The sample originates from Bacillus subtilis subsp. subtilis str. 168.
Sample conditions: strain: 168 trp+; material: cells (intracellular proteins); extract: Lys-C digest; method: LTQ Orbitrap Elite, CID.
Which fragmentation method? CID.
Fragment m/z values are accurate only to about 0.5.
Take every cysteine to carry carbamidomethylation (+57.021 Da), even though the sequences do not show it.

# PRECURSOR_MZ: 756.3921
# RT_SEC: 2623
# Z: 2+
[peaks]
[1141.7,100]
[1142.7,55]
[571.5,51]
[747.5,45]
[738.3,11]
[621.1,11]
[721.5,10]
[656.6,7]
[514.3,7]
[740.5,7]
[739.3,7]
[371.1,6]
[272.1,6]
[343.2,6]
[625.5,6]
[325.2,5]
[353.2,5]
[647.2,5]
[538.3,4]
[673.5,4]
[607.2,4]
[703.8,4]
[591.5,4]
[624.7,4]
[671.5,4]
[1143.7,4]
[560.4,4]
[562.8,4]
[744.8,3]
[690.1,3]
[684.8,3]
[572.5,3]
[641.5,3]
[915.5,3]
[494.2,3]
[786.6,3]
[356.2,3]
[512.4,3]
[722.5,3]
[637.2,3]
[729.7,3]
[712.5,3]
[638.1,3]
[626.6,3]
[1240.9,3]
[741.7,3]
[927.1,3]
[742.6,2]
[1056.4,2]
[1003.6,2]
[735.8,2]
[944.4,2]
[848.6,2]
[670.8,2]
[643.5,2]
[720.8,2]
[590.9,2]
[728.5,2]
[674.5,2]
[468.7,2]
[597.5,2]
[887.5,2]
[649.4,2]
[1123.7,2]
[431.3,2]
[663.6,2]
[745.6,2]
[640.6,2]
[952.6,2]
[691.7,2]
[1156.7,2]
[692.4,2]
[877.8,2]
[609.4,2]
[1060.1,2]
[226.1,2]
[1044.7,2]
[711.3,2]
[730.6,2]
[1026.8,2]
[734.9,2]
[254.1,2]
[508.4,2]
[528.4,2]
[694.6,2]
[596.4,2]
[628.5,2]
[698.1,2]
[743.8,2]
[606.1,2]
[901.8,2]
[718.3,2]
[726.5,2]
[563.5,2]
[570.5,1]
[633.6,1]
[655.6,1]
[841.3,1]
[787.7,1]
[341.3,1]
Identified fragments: y3 +HFK = 431.3 | y4 +E = 560.4 | y5 +I = 673.5 | y6 +I = 786.6 | y7 +E = 915.5 | y9 +PQ[Deamidated] = 1141.7 | y9^2 = 571.5 | y10^2 +V = 621.1 | b3 +EAA = 272.1 | b4 +V = 371.1 | b6 +PQ[Deamidated] = 597.5 | b4-18 = 353.2 | a4 = 343.2 | prec-18^2 = 747.5 | y5 iso1 = 674.5 | y6 iso1 = 787.7 | y9 iso1 = 1142.7
Possible sequences:
* EAAVPQ[Deamidated]EIIEHFK (98%)
PTMs: deamidation on Q6; Precursor mass error: +1.9 ppm; Matched intensity: 56%; Backbone bonds with an ion: 7 of 12; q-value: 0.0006; Protein: Citrate synthase 2 (citZ, P39120); Residues: 69-81; Organism: Bacillus subtilis